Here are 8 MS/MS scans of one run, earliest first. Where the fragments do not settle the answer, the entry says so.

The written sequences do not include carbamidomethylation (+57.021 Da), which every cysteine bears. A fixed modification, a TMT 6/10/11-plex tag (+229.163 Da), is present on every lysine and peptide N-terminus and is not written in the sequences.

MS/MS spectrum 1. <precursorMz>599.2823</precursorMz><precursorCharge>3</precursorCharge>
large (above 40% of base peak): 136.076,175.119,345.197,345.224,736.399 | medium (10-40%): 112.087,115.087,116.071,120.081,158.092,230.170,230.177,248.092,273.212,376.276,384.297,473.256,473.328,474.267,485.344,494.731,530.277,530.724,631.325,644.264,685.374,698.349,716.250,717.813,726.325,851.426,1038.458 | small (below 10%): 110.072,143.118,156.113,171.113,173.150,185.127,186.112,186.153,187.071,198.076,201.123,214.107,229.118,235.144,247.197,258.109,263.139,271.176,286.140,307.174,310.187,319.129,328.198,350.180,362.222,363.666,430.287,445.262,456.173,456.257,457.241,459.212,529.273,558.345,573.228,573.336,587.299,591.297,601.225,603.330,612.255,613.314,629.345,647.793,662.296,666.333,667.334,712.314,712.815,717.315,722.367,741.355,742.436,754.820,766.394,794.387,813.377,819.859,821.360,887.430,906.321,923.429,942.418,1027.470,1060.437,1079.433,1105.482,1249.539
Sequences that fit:
1. DQGTYEDYVEGLR and a sodium ion in place of a proton (+21.982 Da), position not fixed by the fragments (highly likely)
Protein match: Myosin light polypeptide 6 (MYL6, P60660); Organism: Homo sapiens
Assignments: y1 175.119 | y3 345.224 | y4 474.267 | y5 573.336 | y6 736.399 | y7 851.426 | y11^2 662.296 | y12^2 726.325 | b1 345.197 | b2 473.256 | b3 530.277 | b4 631.325 | b5 794.387 | b7 1060.437 | y1-17 158.092 | y2-17 271.176 | y3-17 328.198 | y4-18 456.257 | y4-17 457.241 | y10-17 1249.539 | y12-18^2 717.315 | y12-17^2 717.813 | b4-18 613.314 | a2 445.262 | a4 603.330 | a5 766.394 | int. GL-28 143.118 | int. GL 171.113 | int. EG 187.071 | int. VE-28 201.123 | int. VE 229.118 | int. YV-28 235.144 | int. YV 263.139 | int. VEG 286.140 | immonium R-17 112.087 | immonium Y 136.076 | tag ion 230.170

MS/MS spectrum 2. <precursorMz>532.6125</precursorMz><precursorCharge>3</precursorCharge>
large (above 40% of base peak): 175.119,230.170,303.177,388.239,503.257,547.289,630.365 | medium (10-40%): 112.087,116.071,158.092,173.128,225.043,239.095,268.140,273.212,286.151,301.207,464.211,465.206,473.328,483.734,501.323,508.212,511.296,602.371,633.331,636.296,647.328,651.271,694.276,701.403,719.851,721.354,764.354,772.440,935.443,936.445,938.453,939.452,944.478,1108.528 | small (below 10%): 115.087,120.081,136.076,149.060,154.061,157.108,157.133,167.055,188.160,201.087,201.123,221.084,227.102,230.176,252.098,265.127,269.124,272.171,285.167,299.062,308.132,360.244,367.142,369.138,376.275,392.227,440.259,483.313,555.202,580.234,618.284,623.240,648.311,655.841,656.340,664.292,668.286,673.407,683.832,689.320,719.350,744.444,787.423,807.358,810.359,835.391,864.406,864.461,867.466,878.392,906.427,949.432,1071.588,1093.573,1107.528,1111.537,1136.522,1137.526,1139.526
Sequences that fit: none found

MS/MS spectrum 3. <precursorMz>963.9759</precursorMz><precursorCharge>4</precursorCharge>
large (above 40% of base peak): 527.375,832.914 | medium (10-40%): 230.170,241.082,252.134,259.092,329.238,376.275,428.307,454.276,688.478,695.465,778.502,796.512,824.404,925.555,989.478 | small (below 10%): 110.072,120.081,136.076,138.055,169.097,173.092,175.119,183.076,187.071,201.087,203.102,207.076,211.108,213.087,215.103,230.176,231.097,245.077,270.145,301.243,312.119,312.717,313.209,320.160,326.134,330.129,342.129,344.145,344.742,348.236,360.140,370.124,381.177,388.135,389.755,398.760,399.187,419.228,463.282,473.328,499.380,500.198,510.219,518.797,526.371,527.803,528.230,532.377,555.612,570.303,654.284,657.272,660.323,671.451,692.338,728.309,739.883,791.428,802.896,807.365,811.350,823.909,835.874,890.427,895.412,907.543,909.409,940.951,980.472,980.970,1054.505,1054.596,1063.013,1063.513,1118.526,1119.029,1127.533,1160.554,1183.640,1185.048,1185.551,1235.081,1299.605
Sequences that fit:
1. VVVPATEEEAEVDEFPTDGEMSAQEEDRRK with an M+2 precursor (almost certain)
Calculated monoisotopic mass: 3849.8620 Da; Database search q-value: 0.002; Protein match: Pescadillo homolog (PES1, O00541); Organism: Homo sapiens
Assignments: y1 376.275 | y2 532.377 | y3 688.478 | y3^2 344.742 | y10^2 739.883 | y12^2 832.914 | y12^3 555.612 | y13^2 890.427 | y14^2 940.951 | y15^2 989.478 | y16^2 1063.013 | y17^2 1127.533 | y18^2 1185.048 | b1 329.238 | b2 428.307 | b3 527.375 | b5 695.465 | b6 796.512 | b7 925.555 | b8 1054.596 | b9 1183.640 | y3-17 671.451 | y12-18^2 823.909 | y12-17^2 824.404 | y15-18^2 980.472 | y15-17^2 980.970 | y16-17^2 1054.505 | y17-18^2 1118.526 | y17-17^2 1119.029 | b6-18 778.502 | b7-18 907.543 | a1 301.243 | a3 499.380 | int. PA 169.097 | int. AT 173.092 | int. EA-18 183.076 | int. GE 187.071 | int. EA 201.087 | int. TE-28 203.102 | int. TE-18 213.087 | int. VD 215.103 | int. TE 231.097 | int. EE-18 241.082 | int. DE 245.077 | int. PAT-18 252.134 | int. EE 259.092 | int. PAT 270.145 | int. EEA-18 312.119 | int. RR 313.209 | int. EVD-18 326.134 | int. EEA 330.129 | int. TEE-18 342.129 | int. EVD 344.145 | int. TEE 360.140 | int. EEE-18 370.124 | int. EEE 388.135 | int. PATE 399.187 | int. PTDGE 500.198 | int. PATEE 528.230 | int. PATEEE 657.272 | immonium F 120.081 | tag ion 230.170 | y16^2 isotope 1063.513 | y18^2 isotope 1185.551

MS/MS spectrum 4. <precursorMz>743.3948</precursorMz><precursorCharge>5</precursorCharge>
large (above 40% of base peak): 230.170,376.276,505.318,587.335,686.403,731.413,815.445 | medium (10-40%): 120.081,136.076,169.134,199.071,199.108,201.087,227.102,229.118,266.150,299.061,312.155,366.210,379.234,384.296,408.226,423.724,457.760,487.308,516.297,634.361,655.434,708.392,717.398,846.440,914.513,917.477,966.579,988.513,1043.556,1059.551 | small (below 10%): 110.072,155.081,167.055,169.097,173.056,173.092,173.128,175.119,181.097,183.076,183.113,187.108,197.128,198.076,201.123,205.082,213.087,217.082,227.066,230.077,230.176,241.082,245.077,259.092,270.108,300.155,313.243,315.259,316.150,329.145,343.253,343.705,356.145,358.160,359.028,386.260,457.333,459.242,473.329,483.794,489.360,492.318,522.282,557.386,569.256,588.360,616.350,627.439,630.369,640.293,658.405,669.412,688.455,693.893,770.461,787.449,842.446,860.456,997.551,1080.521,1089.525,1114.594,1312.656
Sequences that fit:
1. QGTAVEVEAESLDPTVKPVDVGGDEPEEK with an M+1 precursor (highly likely)
Calculated monoisotopic mass: 3710.9347 Da; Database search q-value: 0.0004; Protein match: Nuclear autoantigenic sperm protein (NASP, P49321); Organism: Homo sapiens
Assignments: y1 376.276 | y2 505.318 | y3 634.361 | y4 731.413 | y4^2 366.210 | y5 860.456 | y8 1089.525 | b3 516.297 | b4 587.335 | b5 686.403 | b6 815.445 | b7 914.513 | b8 1043.556 | b9 1114.594 | y2-18 487.308 | y3-18 616.350 | y5-18 842.446 | b11-18 1312.656 | a5 658.405 | a6 787.449 | int. GGD 230.077 | int. AVE 300.155 | int. PVD 312.155 | int. SLD 316.150 | int. DVGG 329.145 | int. EPE 356.145 | int. EVE 358.160 | int. PTVK 655.434 | int. KPVD 669.412 | tag ion 230.170

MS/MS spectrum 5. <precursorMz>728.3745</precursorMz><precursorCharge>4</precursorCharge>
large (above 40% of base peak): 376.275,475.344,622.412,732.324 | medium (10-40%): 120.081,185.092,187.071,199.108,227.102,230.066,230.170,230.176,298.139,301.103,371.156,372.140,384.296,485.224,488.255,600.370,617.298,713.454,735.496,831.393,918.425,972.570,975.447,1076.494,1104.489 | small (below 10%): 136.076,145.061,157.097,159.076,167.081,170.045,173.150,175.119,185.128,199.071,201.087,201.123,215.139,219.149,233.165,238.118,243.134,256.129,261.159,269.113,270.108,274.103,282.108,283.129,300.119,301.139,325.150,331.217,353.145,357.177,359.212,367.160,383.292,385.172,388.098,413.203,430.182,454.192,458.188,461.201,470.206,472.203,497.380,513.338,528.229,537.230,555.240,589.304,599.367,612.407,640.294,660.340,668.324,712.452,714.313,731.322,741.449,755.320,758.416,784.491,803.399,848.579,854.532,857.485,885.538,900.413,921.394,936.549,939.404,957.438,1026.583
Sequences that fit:
1. EEEDVSGEPEASPSADTTILFVK with an M+2 precursor (almost certain)
Calculated monoisotopic mass: 2907.4643 Da; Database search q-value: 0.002; Protein match: Translocon-associated protein subunit alpha (SSR1, P43307); Organism: Homo sapiens
Assignments: y1 376.275 | y2 475.344 | y3 622.412 | y4 735.496 | y5 848.579 | b1 359.212 | b2 488.255 | b3 617.298 | b4 732.324 | b5 831.393 | b6 918.425 | b7 975.447 | b8 1104.489 | b4-18 714.313 | b6-18 900.413 | b7-18 957.438 | a1 331.217 | a3 589.304 | a5 803.399 | a8 1076.494 | int. SG 145.061 | int. SP-28 157.097 | int. AS 159.076 | int. SP-18 167.081 | int. SP 185.092 | int. GE 187.071 | int. EP-28 199.108 | int. EA 201.087 | int. TI 215.139 | int. EP 227.102 | int. LF-28 233.165 | int. ASP-18 238.118 | int. ASP 256.129 | int. LF 261.159 | int. SGE 274.103 | int. PEA 298.139 | int. SGEP 371.156 | int. PEAS 385.172 | int. PSADT 472.203 | immonium F 120.081 | tag ion 230.170

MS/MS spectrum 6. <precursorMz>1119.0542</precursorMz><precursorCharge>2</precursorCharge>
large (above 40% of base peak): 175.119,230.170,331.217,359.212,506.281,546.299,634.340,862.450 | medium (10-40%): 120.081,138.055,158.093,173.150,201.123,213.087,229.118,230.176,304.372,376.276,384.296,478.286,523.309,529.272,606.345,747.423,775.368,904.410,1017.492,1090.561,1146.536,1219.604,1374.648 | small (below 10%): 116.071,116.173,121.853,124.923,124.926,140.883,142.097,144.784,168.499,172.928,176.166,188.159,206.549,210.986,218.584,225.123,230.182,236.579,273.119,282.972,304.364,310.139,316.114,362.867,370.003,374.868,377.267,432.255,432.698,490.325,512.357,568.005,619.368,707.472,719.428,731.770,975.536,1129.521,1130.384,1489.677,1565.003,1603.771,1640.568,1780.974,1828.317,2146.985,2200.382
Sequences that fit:
1. EFQLDLDEIENDNGTVR with an M+1 precursor (almost certain)
Calculated monoisotopic mass: 2235.0858 Da; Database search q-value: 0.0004; Protein match: Cytoskeleton-associated protein 5 (CKAP5, Q14008); Organism: Homo sapiens
Assignments: y1 175.119 | y4 432.255 | y5 546.299 | y7 775.368 | y8 904.410 | y9 1017.492 | y10 1146.536 | y12 1374.648 | y13 1489.677 | b1 359.212 | b2 506.281 | b3 634.340 | b4 747.423 | b5 862.450 | b6 975.536 | b7 1090.561 | b8 1219.604 | y1-17 158.093 | y5-17 529.272 | y10-17 1129.521 | a1 331.217 | a2 478.286 | a3 606.345 | a4 719.428 | int. TV 201.123 | int. LD 229.118 | int. NGT 273.119 | immonium F 120.081 | tag ion 230.170

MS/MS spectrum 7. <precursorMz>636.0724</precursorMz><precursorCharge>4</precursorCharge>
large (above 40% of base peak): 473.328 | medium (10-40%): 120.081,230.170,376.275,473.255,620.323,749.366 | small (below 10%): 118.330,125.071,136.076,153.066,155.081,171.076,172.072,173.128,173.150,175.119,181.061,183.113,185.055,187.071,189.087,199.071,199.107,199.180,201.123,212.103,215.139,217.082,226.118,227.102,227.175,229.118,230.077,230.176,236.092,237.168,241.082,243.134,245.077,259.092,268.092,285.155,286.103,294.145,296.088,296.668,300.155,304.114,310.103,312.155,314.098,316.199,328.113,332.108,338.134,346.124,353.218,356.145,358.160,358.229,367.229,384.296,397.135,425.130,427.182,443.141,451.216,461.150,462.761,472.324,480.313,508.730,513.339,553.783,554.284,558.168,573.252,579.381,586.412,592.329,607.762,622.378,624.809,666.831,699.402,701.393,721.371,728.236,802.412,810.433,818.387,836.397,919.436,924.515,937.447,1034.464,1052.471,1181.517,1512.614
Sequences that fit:
1. QDFESTDESEDIESLIPK with an M+1 precursor (almost certain)
Calculated monoisotopic mass: 2539.2583 Da; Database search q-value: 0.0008; Protein match: Protein POF1B (POF1B, Q8WVV4); Organism: Homo sapiens
Assignments: y1 376.275 | y2 473.328 | y2^2 237.168 | y3 586.412 | y12^2 802.412 | b1 358.229 | b2 473.255 | b3 620.323 | b4 749.366 | b5 836.397 | b6 937.447 | b7 1052.471 | b8 1181.517 | b11 1512.614 | b5-18 818.387 | b6-18 919.436 | b7-18 1034.464 | a3 592.329 | a4 721.371 | int. ST-18 171.076 | int. SL-28 173.128 | int. SL-18 183.113 | int. ST 189.087 | int. ES-18 199.071 | int. LI-28 199.180 | int. SL 201.123 | int. IE-28 215.139 | int. ES 217.082 | int. LI 227.175 | int. DI 229.118 | int. IE 243.134 | int. DE 245.077 | int. STD-18 286.103 | int. STD 304.114 | int. DES-18 314.098 | int. TDE-18 328.113 | int. DES 332.108 | int. TDE 346.124 | int. EDI 358.160 | int. DESE 461.150 | immonium F 120.081 | tag ion 230.170

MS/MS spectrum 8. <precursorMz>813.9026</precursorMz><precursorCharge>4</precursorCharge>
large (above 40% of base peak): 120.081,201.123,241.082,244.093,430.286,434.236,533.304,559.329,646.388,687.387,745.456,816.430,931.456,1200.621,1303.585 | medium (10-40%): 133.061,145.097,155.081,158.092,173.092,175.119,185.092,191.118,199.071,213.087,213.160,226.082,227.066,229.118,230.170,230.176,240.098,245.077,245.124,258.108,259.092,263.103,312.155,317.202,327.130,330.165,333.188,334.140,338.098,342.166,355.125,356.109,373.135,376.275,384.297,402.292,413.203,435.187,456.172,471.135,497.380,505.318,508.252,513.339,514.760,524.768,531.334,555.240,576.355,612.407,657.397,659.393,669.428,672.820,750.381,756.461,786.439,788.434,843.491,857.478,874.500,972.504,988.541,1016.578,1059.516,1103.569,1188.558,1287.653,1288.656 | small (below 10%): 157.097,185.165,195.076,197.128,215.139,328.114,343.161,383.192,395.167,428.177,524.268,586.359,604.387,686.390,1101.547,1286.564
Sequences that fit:
1. SLEQEDQEDITAFDLSPDNEVLVTASR with an M+2 precursor (almost certain)
Calculated monoisotopic mass: 3249.5728 Da; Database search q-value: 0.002; Protein match: Transducin beta-like protein 3 (TBL3, Q12788); Organism: Homo sapiens
Assignments: y1 175.119 | y3 333.188 | y4 434.236 | y5 533.304 | y6 646.388 | y7 745.456 | y8 874.500 | y9 988.541 | y10 1103.569 | y11 1200.621 | y12 1287.653 | b1 317.202 | b2 430.286 | b3 559.329 | b4 687.387 | b5 816.430 | b6 931.456 | b7 1059.516 | b8 1188.558 | b9 1303.585 | y1-17 158.092 | y2-17 245.124 | y8-17 857.478 | b9-17 1286.564 | a2 402.292 | a3 531.334 | a4 659.393 | a5 788.434 | int. TA-28 145.097 | int. TA-18 155.081 | int. SP-28 157.097 | int. TA 173.092 | int. SP 185.092 | int. VL-28 185.165 | int. IT-18 197.128 | int. LS 201.123 | int. PD 213.087 | int. VL 213.160 | int. IT 215.139 | int. ED-18 227.066 | int. DI 229.118 | int. EQ-18 240.098 | int. DQ 244.093 | int. ED 245.077 | int. EQ 258.108 | int. FD 263.103 | int. DIT-18 312.155 | int. PDN 327.130 | int. DIT 330.165 | int. AFD 334.140 | int. NEV 343.161 | int. QED-18 355.125 | int. QED 373.135 | int. DLSP 413.203 | int. TAFD 435.187 | int. PDNE 456.172 | int. PDNEV 555.240 | immonium F 120.081 | tag ion 230.170 | y12 isotope 1288.656

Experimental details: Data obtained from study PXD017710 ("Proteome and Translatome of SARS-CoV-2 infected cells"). Sample from Homo sapiens. Recorded for this sample: run type: fraction series; material: cells; fraction: 1. Proteolysis: trypsin. These are HCD spectra acquired on Q Exactive HF.